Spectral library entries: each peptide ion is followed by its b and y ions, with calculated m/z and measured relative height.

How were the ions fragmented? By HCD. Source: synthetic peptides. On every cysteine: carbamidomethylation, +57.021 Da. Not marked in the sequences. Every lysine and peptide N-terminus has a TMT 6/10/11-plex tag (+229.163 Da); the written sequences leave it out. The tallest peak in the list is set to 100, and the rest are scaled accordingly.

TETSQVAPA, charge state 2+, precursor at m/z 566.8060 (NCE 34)
BEGIN PEAKS
187.108 100 <y2>
258.145 9 <y3>
331.218 3 <b1>
460.260 9 <b2>
561.308 10 <b3>
648.340 11 <b4>
776.399 64 <b5>
875.467 36 <b6>
946.504 40 <b7>
END PEAKS

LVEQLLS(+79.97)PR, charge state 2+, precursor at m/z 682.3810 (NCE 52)
BEGIN PEAKS
175.119 89 <y1>
272.172 92 <y2>
343.254 100 <b1>
442.323 57 <b2>
571.365 80 <b3>
699.424 48 <b4>
812.508 9 <b5>
END PEAKS

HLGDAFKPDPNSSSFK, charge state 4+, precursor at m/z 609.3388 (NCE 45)
BEGIN PEAKS
184.118 1 <b1 2+>
240.660 4 <b2 2+>
262.176 3 <y2 2+>
269.171 10 <b3 2+>
326.684 65 <b4 2+>
362.203 13 <b5 2+>
367.229 86 <b1>
376.276 100 <y1>
409.913 3 <b7 3+>
480.313 20 <b2>
523.344 54 <y2>
537.335 9 <b3>
610.376 47 <y3>
614.366 37 <b7 2+>
652.362 62 <b4>
697.408 19 <y4>
720.406 23 <b9 2+>
723.399 26 <b5>
784.440 12 <y5>
825.954 1 <b11 2+>
869.470 3 <b12 2+>
870.467 9 <b6>
898.483 3 <y6>
995.536 4 <y7>
END PEAKS